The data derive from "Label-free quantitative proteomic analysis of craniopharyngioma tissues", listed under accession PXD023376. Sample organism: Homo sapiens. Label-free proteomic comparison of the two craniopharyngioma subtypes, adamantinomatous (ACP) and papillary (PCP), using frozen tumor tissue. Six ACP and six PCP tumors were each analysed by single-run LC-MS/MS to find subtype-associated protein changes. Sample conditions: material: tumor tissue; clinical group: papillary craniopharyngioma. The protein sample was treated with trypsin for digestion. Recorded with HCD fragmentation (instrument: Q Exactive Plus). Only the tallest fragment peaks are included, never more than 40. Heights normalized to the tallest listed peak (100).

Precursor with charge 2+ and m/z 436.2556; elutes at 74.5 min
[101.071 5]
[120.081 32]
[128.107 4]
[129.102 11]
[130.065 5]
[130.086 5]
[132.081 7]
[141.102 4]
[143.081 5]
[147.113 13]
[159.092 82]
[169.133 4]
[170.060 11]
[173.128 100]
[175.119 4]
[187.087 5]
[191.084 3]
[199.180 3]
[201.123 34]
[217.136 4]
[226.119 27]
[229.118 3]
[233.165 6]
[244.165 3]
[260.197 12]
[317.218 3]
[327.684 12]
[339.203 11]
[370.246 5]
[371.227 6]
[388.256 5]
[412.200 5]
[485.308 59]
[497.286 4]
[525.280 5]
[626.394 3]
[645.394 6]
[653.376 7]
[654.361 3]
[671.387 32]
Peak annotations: [(129.102, "y1-H2O"), (130.086, "y1-NH3"), (147.113, "y1"), (159.092, "W immonium"), (173.128, "a2"), (201.123, "b2"), (226.119, "internal APG"), (260.197, "y2"), (317.218, "y3"), (327.684, "y6-NH3²⁺"), (339.203, "internal APGL"), (412.200, "internal WAPG"), (485.308, "y5"), (654.361, "y6-NH3"), (671.387, "y6")]
What it could be:
- VTWAPGLK (good, 90%)
- VTWPAGLK (speculative, 10%)
Modified residues: none; Molecular formula: C42H66N10O10; Bonds covered: 5 of 7; Stretches of unproven order: V1-T2, A4-P5